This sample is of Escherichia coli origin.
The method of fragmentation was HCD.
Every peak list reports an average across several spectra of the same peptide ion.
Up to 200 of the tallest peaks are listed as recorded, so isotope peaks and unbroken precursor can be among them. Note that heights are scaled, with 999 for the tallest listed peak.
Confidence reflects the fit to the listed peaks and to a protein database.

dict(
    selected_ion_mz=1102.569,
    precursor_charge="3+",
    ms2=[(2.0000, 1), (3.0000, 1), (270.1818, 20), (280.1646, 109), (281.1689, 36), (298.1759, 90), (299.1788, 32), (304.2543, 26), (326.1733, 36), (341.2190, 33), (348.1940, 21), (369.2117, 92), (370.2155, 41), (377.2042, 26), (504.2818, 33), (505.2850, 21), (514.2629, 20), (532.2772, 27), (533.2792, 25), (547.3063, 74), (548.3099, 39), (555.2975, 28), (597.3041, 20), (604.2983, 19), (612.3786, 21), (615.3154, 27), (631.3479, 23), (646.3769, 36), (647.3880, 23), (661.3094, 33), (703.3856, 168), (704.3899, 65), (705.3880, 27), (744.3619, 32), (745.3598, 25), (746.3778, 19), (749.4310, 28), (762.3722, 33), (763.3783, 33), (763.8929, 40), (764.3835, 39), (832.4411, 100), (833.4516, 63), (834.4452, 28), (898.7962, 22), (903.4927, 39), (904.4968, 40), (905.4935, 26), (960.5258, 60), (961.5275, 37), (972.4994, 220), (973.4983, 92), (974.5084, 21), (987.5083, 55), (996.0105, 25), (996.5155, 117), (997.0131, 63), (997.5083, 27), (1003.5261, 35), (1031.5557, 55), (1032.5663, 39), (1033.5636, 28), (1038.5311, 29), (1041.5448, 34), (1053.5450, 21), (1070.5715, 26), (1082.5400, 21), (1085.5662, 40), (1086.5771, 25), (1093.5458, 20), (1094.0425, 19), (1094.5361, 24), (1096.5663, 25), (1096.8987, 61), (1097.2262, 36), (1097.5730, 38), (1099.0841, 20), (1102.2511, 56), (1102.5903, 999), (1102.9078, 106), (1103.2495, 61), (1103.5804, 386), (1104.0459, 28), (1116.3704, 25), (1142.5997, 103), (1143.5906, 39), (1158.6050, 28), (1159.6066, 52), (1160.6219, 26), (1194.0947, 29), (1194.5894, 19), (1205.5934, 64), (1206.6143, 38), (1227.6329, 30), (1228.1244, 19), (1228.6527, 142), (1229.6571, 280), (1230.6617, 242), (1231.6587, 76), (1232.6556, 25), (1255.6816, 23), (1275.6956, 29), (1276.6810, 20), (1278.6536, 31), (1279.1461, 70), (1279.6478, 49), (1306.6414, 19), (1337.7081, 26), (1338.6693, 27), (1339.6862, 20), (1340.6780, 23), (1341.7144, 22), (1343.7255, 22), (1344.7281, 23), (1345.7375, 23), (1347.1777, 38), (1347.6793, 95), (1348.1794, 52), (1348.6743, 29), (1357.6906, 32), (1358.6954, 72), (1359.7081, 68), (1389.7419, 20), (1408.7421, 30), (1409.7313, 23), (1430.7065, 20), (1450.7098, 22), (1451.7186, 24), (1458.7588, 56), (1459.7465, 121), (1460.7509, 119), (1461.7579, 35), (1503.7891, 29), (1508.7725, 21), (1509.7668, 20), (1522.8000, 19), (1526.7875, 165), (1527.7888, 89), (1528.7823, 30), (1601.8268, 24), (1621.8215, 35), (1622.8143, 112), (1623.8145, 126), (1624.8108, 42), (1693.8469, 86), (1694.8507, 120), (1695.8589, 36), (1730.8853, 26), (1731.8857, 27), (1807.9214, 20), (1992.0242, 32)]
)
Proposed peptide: ALLTNVHGLNLEN[Deamidated]WQEELAQAKEPFNLGR
Confidence: 45%
Competing matches: ALLTNVHGLN[Deamidated]LENWQEELAQAKEPFNLGR [40%]
Source protein: Bifunctional aspartokinase/homoserine dehydrogenase 1 (thrA, P00561); Position in protein: 508-536; Organism: Escherichia coli
Ions assigned (top candidate): internal-LNL = 341.2190 | b6 = 612.3786 | y6 = 703.3856 | y6 isotope = 704.3899 | y6 2nd isotope = 705.3880 | b7 = 749.4310 | y7 = 832.4411 | y7 isotope = 833.4516 | y7 2nd isotope = 834.4452 | y8 = 960.5258 | y8 isotope = 961.5275 | y9 = 1031.5557 | y9 isotope = 1032.5663 | y9 2nd isotope = 1033.5636 | b18^2+ = 1038.5311 | precursor-H2O^3+ = 1096.5663 | precursor-NH3^3+ = 1096.8987 | precursor-NH3^3+ isotope = 1097.2262 | precursor-NH3^3+ 2nd isotope = 1097.5730 | y10-NH3 = 1142.5997 | y10-NH3 isotope = 1143.5906 | y10 = 1159.6066 | y10 isotope = 1160.6219 | y20^2+ = 1194.0947 | y20^2+ isotope = 1194.5894 | b22-H2O^2+ = 1228.6527 | b12 = 1275.6956 | b12 isotope = 1276.6810 | y22^2+ = 1279.1461 | y22^2+ isotope = 1279.6478 | y23-H2O^2+ = 1338.6693 | b24-H2O^2+ = 1341.7144 | y12 = 1343.7255 | y12 isotope = 1344.7281 | y12 2nd isotope = 1345.7375 | y23^2+ = 1347.6793 | y23^2+ isotope = 1348.1794 | y23^2+ 2nd isotope = 1348.6743 | y14 = 1601.8268